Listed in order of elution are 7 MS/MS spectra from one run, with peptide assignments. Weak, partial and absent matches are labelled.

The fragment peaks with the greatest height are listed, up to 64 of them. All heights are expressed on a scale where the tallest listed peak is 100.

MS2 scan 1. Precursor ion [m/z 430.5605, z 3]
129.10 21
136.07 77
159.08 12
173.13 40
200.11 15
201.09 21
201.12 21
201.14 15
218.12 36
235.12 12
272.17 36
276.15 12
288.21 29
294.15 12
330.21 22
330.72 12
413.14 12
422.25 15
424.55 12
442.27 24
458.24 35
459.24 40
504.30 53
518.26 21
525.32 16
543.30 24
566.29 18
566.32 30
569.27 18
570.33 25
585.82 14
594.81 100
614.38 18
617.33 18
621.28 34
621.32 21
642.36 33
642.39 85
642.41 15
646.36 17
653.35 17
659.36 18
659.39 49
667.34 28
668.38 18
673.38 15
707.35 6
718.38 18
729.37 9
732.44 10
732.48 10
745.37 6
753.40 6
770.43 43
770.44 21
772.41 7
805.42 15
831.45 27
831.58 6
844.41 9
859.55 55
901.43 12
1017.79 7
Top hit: TGDGKITVDDLR
Confidence: 0.80
Marked peaks: 159.08 [b2] | 424.55 [parent-H2O³⁺] | 518.26 [y4] | 594.81 [y11²⁺] | 617.33 [y5] | 718.38 [y6] | 772.41 [b8] | 831.45 [y7]

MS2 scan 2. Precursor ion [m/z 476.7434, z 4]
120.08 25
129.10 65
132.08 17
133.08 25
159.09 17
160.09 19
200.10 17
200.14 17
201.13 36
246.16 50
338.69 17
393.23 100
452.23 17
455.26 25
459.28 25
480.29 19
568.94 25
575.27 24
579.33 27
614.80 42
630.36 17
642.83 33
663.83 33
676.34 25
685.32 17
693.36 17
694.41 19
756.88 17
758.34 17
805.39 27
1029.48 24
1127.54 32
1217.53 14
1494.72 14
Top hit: AKPLSEEEKSEPWFAR
Confidence: 0.50
Marked peaks: 120.08 [immonium F] | 159.09 [immonium W] | 200.14 [b2] | 338.69 [y5²⁺] | 393.23 [y3] | 480.29 [b5-NH3] | 568.94 [y14³⁺] | 614.80 [b11²⁺] | 676.34 [y5] | 805.39 [y6] | 1494.72 [b13-NH3]

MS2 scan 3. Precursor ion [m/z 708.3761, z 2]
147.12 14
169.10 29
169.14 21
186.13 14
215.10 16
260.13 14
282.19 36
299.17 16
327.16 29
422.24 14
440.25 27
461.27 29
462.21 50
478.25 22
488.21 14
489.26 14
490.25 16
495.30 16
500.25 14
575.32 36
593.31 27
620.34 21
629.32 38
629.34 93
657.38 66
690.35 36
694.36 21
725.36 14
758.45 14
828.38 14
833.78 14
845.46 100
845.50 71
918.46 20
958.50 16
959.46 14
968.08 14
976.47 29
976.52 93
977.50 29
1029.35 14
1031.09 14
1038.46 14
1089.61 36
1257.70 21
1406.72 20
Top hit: ASPALMSTPVNLSK
Confidence: 0.90
Matched intensity: 43% | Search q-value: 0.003 | Order not fixed by the main ion series: A1-S2, P3-A4, T8-V10, N11-S13
Marked peaks: 147.12 [y1] | 282.19 [int. PAL] | 299.17 [a4] | 327.16 [b4] | 422.24 [b5-H2O] | 440.25 [b5] | 461.27 [y4] | 620.34 [y12-H2O²⁺] | 629.34 [y12²⁺] | 758.45 [y7] | 845.46 [y8] | 958.50 [y9-H2O] | 976.52 [y9] | 1089.61 [y10] | 1257.70 [y12]

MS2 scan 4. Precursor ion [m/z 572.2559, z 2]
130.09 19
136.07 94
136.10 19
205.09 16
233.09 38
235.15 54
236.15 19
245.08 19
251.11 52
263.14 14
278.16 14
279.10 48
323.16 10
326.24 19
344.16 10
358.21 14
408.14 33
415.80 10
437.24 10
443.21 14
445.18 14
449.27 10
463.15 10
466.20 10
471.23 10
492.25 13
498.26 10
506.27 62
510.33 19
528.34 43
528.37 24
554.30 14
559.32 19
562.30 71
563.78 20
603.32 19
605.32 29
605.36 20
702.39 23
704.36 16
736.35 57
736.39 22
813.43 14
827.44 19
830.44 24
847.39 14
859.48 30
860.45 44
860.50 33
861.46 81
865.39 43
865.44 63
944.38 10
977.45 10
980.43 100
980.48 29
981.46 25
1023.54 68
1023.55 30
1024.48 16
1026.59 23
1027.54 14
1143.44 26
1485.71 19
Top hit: YDEMVDLMK
Confidence: 0.60
Marked peaks: 130.09 [y1-NH3] | 136.07 [immonium Y] | 251.11 [a2] | 278.16 [y2] | 279.10 [b2] | 408.14 [b3] | 506.27 [y4] | 847.39 [y7-H2O] | 980.43 [y8]

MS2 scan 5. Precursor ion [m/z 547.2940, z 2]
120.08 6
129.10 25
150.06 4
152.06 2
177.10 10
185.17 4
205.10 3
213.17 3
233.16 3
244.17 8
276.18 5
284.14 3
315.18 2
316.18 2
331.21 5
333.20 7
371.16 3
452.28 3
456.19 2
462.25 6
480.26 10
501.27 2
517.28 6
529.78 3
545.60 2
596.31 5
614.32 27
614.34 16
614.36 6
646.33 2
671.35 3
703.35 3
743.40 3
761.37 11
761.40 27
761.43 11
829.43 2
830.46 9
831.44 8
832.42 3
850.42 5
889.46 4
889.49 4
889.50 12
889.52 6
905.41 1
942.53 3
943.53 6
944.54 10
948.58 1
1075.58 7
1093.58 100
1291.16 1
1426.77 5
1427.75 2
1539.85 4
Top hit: GFKFPWSPK
Confidence: 0.90
Matched intensity: 33% | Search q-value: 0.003 | Organism: Opisthorchis viverrini | Order not fixed by the main ion series: G1-F2, W6-S7, P8-K9
Marked peaks: 120.08 [immonium F] | 129.10 [y1-H2O] | 177.10 [a2] | 205.10 [b2] | 244.17 [y2] | 315.18 [b3-H2O] | 333.20 [b3] | 462.25 [b4-H2O] | 480.26 [b4] | 517.28 [y4] | 596.31 [y5-H2O] | 614.34 [y5] | 761.40 [y6] | 832.42 [b7-H2O] | 850.42 [b7] | 889.49 [y7]

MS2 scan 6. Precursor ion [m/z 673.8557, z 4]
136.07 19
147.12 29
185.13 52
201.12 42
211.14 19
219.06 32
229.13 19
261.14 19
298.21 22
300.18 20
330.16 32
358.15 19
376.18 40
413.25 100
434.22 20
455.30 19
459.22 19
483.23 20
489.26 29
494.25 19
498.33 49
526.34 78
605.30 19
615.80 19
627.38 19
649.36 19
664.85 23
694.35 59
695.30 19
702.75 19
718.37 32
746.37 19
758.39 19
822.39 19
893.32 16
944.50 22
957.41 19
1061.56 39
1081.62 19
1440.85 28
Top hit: no reliable match

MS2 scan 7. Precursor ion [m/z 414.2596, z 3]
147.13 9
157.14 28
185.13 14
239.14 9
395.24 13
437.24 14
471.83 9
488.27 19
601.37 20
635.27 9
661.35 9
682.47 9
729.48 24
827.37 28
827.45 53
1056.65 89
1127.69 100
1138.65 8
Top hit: no confident match

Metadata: Sample origin: Opisthorchis viverrini. Sample conditions: material: 120k extracellular vesicles from adult worm excretory/secretory products; medium: RPMI 1640 with 1% glucose; extract: surface peptides (trypsin shaving). Enzyme used for proteolysis: trypsin. Measured on TripleTOF 6600.